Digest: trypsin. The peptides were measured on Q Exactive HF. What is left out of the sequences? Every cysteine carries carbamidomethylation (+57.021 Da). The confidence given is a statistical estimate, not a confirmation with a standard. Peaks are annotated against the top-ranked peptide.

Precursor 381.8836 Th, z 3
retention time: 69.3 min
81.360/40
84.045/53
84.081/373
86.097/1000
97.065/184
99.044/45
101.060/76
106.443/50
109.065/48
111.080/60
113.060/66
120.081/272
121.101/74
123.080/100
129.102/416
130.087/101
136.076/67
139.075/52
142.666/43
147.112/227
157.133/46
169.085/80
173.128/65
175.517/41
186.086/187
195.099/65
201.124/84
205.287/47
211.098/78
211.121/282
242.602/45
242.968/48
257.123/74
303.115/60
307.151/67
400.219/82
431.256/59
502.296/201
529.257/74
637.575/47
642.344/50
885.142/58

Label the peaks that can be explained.
84.045 (Imm-E-H2O) | 84.081 (Imm-K-NH3) | 86.097 (Imm-L/I) | 129.102 (y1-H2O) | 130.087 (y1-NH3) | 147.112 (y1) | 257.123 (internal ANA) | 400.219 (b4) | 431.256 (y4) | 502.296 (y5) | 529.257 (b5) | 642.344 (b6)

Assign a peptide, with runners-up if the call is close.
KGVDELANAVK
Match confidence: 0.99
Lower-ranked matches: none in contention

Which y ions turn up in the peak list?
y1, y4 and y5.